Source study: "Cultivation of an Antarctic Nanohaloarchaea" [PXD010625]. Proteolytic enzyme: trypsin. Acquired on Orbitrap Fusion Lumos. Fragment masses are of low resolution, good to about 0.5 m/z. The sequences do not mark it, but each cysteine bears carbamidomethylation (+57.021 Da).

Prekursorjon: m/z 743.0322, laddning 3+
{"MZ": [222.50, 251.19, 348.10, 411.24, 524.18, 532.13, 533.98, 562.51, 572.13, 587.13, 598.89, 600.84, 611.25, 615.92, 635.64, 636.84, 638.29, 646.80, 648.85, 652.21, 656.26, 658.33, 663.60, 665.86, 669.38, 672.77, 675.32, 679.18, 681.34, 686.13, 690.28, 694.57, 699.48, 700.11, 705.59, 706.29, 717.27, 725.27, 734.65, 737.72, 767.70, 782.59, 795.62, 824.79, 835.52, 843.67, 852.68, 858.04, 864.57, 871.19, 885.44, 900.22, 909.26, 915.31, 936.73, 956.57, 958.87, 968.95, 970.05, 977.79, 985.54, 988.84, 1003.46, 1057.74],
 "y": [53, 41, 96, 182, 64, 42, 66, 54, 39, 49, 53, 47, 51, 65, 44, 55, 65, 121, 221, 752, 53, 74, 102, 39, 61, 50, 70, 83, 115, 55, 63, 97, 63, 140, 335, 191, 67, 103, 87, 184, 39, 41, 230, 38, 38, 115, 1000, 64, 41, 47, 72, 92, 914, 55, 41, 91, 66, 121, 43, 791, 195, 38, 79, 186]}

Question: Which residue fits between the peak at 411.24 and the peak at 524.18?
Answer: The gap amounts to 112.94; the matching residue is leucine or isoleucine (L/I) at residue mass 113.08.

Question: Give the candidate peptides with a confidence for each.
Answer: ICHLNNCATGIATQNDRLR (prob. 99%)

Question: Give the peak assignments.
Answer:
- 411.24: b3
- 524.18: b4
- 638.29: b5
- 652.21: y17+++
- 658.33: y12++
- 663.60: b12++
- 705.59: y18+++
- 795.62: y14++
- 843.67: y15-H2O++
- 852.68: y15++
- 885.44: y7-NH3
- 900.22: y16-H2O++
- 909.26: y16++
- 956.57: y8-NH3
- 968.95: y17-NH3++ or y17-H2O++
- 977.79: y17++
- 1057.74: y18++

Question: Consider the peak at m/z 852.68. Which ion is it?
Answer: m/z 852.68: y15++, the last 15 residues (NNCATGIATQNDRLR), charge 2+.